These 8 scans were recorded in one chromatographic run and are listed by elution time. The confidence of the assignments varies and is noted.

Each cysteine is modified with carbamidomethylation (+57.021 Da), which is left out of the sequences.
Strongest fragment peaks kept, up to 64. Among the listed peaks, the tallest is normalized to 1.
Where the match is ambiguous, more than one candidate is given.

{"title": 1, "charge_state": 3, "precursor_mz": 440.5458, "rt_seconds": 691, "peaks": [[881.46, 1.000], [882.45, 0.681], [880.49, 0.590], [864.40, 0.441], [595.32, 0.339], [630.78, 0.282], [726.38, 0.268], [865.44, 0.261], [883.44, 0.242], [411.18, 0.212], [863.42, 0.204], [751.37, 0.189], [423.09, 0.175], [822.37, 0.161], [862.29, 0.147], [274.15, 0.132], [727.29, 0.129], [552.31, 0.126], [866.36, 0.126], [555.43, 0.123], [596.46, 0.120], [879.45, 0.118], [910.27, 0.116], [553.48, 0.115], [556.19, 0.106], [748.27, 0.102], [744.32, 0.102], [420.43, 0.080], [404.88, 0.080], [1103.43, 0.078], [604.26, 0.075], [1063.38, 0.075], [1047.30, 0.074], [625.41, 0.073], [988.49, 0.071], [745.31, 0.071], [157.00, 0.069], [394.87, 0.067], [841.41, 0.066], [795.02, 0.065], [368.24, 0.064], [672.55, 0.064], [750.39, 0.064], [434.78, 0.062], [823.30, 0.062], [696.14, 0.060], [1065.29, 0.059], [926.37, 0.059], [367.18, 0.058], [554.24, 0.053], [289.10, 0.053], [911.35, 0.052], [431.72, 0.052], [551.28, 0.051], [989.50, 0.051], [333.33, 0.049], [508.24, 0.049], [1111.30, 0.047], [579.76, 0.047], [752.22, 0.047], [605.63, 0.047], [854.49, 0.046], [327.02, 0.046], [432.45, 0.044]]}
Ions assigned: 926.37 y8, 595.32 z5, 910.27 z8 +DVT, 274.15 c2 +QK, 411.18 c3 +H, 726.38 c6 +DVT, 841.41 c7 +D, 988.49 c8 +F, 552.31 c9^2 +D
Possible sequences: {"QKHDVTDFDSK": 0.99}
Monoisotopic mass: 1318.6153 Da
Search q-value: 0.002

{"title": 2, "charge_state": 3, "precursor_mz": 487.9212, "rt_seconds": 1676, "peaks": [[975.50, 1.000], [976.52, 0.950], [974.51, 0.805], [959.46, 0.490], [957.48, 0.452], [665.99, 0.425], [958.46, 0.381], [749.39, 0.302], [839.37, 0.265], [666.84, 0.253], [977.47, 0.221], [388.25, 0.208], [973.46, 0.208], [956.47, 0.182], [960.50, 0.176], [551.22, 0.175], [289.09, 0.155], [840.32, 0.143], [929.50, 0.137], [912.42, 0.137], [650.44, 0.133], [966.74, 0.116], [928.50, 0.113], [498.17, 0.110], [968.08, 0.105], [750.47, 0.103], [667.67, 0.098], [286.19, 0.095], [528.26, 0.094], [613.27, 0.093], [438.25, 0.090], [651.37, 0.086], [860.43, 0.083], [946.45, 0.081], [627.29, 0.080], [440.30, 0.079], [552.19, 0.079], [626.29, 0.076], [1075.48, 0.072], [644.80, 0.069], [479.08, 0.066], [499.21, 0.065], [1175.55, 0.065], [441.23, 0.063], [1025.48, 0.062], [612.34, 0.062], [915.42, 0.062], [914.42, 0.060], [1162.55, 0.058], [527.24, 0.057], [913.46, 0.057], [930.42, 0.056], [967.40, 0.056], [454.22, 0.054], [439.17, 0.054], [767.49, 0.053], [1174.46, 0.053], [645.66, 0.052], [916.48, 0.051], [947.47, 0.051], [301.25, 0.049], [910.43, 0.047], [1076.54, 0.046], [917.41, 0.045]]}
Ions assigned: 454.22 y4, 928.50 y8, 301.25 z3 +VAK, 438.25 z4 +H, 650.44 z6 +PD, 749.39 z7 +V, 912.42 z8 +Y, 1075.48 z9 +Y, 665.99 z11^2 +RV, 289.09 c2 +DR, 388.25 c3 +V, 551.22 c4 +Y, 910.43 c7 +YVP, 1025.48 c8 +D, 1162.55 c9 +H
Possible sequences: {"DRVYYVPDHVAK": 0.99}
Monoisotopic mass: 1460.7412 Da
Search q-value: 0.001

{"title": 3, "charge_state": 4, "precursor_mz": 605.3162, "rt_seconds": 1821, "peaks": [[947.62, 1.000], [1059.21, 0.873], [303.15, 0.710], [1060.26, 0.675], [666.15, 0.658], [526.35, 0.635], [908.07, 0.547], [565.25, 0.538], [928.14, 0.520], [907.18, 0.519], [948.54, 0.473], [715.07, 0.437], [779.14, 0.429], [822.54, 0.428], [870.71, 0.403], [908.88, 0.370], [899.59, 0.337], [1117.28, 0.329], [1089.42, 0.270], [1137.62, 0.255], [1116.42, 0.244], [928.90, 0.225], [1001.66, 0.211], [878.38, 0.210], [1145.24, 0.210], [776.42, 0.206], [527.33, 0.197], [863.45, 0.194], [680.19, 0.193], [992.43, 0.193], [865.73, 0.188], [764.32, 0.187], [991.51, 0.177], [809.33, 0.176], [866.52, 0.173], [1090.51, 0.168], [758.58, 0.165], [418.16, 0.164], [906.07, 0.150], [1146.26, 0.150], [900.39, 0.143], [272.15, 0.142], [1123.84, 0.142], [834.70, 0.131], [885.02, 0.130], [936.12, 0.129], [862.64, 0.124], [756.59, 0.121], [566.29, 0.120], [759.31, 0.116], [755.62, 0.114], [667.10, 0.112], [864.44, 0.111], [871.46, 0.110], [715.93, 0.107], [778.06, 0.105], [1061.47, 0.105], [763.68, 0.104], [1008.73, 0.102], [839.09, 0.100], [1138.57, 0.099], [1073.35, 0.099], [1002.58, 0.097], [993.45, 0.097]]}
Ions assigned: 878.38 y16^2, 936.12 y17^2 +D, 526.35 z5, 776.42 z7 +SY, 863.45 z8 +S, 991.51 z9 +Q, 666.15 z12^2 +KPN, 870.71 z16^2, 928.14 z17^2 +D, 1001.66 z18^2 +F, 1059.21 z19^2 +D, 303.15 c2 +ER, 418.16 c3 +D, 565.25 c4 +F, 680.19 c5 +D, 1089.42 c9, 715.07 c12^2 +KPN, 822.54 c14^2 +QS, 947.62 c16^2 +SY, 779.14 c13^2 or y14^2, 1145.24 y20^2 or c20^2
Possible sequences: {"ERDFDQAPLKPNQSSYKPIGK": 0.99}
Monoisotopic mass: 2417.2339 Da
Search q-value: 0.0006

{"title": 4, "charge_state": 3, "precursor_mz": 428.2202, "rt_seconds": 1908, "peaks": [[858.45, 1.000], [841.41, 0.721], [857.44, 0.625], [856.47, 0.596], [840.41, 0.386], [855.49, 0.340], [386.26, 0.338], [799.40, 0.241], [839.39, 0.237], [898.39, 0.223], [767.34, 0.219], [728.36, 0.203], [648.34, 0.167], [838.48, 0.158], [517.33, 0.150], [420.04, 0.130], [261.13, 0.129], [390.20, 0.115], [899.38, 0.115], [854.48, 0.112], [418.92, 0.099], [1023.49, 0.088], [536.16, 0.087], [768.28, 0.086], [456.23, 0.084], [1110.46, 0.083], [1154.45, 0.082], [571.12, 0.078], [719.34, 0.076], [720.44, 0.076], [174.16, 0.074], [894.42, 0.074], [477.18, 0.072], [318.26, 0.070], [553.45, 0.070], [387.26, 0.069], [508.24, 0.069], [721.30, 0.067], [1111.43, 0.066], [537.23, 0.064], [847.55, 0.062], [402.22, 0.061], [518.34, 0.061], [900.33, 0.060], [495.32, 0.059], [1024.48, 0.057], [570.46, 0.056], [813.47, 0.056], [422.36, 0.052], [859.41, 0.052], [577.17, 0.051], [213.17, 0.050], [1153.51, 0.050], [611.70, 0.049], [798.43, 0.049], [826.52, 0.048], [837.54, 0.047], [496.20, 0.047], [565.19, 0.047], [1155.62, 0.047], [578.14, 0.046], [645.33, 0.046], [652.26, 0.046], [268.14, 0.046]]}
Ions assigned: 402.22 y4, 648.34 y6 +DM, 456.23 y8^2 +YV, 386.26 z4, 517.33 z5 +M, 894.42 z8 +YVD, 1023.49 z9 +E, 1110.46 z10 +S, 536.16 b4, 174.16 c1 +R, 261.13 c2 +S, 390.20 c3 +E, 767.34 c6 +YVD, 898.39 c7 +M, 1153.51 c10 +AIA
Possible sequences: {"RSEYVDMAIAK": 0.99}
Monoisotopic mass: 1281.6387 Da
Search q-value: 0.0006

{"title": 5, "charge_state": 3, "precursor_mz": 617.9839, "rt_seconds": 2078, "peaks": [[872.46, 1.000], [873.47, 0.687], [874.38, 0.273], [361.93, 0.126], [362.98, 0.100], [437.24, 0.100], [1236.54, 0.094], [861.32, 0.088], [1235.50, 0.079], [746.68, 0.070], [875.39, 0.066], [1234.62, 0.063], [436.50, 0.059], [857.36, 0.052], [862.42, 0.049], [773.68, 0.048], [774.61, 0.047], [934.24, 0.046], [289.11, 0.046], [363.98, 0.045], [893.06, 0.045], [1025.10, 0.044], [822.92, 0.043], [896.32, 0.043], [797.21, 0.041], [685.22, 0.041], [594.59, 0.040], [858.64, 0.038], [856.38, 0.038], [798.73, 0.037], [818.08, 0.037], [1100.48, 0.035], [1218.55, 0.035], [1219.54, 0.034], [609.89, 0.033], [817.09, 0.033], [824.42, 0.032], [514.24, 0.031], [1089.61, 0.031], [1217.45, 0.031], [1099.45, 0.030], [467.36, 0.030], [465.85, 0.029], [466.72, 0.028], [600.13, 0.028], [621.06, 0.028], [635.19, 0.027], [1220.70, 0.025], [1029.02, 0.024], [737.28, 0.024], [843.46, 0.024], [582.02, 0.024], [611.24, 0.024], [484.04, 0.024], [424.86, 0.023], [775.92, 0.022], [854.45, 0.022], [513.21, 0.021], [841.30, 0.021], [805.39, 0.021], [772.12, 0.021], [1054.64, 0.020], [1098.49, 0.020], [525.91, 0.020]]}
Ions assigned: none made
Possible sequences: no confident match

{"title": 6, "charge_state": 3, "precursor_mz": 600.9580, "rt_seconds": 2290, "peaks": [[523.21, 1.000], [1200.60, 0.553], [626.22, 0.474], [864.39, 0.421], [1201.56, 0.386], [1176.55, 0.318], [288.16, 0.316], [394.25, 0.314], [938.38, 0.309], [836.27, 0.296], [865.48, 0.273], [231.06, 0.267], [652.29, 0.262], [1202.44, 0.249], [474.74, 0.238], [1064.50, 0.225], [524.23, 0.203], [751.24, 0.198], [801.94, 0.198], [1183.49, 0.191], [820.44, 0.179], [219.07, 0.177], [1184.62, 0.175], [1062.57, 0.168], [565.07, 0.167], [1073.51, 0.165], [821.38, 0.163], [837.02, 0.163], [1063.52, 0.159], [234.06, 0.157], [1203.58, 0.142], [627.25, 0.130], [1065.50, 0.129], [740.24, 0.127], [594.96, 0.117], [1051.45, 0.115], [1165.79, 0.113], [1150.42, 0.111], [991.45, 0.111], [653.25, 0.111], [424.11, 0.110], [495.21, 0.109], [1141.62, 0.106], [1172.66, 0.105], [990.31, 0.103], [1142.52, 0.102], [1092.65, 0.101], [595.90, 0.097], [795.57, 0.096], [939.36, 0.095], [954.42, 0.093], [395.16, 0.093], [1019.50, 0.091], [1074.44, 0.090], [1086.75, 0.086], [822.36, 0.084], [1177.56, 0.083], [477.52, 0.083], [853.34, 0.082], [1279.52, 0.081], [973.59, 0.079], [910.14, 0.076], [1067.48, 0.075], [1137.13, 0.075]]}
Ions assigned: 234.06 y2 +SK, 853.34 y7, 954.42 y8 +T, 1067.48 y9 +I, 495.21 z4, 626.22 z5 +M, 740.24 z6 +N, 938.38 z8 +TP, 1051.45 z9 +I, 1150.42 z10 +V, 1279.52 z11 +E, 474.74 b8^2, 231.06 c2 +RG, 394.25 c3 +Y, 523.21 c4 +E, 652.29 c5 +E, 751.24 c6 +V, 864.39 c7 +I, 1062.57 c9 +TP, 1176.55 c10 +N, 594.96 p-H2O^3
Possible sequences: {"RGYEEVITPNMYNSK": 0.99}
Monoisotopic mass: 1799.8512 Da
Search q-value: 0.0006

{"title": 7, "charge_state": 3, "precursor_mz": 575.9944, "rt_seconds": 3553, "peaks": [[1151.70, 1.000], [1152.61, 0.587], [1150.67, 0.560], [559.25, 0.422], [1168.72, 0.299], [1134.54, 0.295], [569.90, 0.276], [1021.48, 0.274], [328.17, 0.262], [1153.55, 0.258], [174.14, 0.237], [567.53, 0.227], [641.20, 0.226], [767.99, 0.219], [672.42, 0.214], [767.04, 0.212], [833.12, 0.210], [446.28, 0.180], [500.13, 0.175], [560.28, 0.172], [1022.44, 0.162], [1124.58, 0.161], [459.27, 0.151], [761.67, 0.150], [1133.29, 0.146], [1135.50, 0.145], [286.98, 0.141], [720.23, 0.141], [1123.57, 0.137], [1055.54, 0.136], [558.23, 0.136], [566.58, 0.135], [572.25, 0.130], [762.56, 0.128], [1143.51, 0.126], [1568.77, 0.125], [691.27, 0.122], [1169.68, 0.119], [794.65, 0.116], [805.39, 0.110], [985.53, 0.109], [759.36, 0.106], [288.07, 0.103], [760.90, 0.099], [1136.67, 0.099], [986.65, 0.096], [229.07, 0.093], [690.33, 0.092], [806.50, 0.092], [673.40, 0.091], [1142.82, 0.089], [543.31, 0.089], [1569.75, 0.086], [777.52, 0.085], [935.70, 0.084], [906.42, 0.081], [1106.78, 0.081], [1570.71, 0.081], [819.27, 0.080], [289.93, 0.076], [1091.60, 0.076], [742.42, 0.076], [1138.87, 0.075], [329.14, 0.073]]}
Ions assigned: 446.28 y4, 559.25 z5, 672.42 z6 +L, 985.53 z9 +VDV, 777.52 z15^2, 1151.70 b11, 174.14 c1 +R, 328.17 c3 +GP, 459.27 c4 +M, 572.25 c5 +I, 742.42 c7 +IG, 1055.54 c10 +VDV, 1168.72 c11 +L, 1568.77 c15
Possible sequences: {"RGPMIIGVDVLEGTLR": 0.99}
Monoisotopic mass: 1724.9607 Da
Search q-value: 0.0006

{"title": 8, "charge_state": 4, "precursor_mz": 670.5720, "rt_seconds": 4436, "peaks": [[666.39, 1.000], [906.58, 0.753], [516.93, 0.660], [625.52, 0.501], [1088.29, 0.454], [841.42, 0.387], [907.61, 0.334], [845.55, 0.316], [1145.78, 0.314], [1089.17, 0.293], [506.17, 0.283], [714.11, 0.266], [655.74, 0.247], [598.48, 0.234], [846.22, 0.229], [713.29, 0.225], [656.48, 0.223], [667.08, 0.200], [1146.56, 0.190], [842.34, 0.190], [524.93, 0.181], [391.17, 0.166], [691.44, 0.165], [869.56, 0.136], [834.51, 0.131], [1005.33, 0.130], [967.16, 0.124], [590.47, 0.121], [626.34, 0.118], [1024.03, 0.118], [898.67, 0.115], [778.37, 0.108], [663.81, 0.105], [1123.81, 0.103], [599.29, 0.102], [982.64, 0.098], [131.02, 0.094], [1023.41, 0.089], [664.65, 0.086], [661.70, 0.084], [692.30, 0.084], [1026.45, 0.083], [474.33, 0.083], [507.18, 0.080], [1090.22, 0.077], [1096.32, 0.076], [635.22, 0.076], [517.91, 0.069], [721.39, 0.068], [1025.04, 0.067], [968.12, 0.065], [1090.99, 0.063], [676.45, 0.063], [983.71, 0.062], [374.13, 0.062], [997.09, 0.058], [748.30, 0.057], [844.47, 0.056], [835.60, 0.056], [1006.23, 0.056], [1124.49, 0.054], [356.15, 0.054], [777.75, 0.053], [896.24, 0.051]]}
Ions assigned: 663.81 y11^2, 906.58 y15^2, 131.02 z1 +K, 655.74 z11^2, 834.51 z14^2 +LED, 898.67 z15^2 +Q, 967.16 z16^2 +H, 1023.41 z17^2 +I, 1088.29 z18^2 +E, 1145.78 z19^2 +D, 374.13 b3 +ELM, 391.17 c3 +ELM, 506.17 c4 +D, 635.22 c5 +E, 748.30 c6 +I, 982.64 c16^2, 713.29 z12^2 or b6-H2O
Possible sequences: {"ELMDEIHQLEDMFTVDSETLRK": 0.99}
Monoisotopic mass: 2678.2568 Da
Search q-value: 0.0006

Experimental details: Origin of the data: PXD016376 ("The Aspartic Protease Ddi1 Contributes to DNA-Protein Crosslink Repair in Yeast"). Sample origin: Saccharomyces cerevisiae. The study asks whether the conserved aspartic protease Ddi1 helps repair DNA-protein crosslinks in budding yeast. Chromatin from yeast lacking WSS1 and DDI1, complemented with either wild-type DDI1 or the protease-dead ddi1-D220A and treated with hydroxyurea, was compared by SILAC proteomics. Recorded for this sample: material: chromatin fraction. The digesting enzyme was trypsin. MS2 spectra: EThcD, acquired on Orbitrap Fusion. Expect fragment mass errors of up to 0.5 m/z.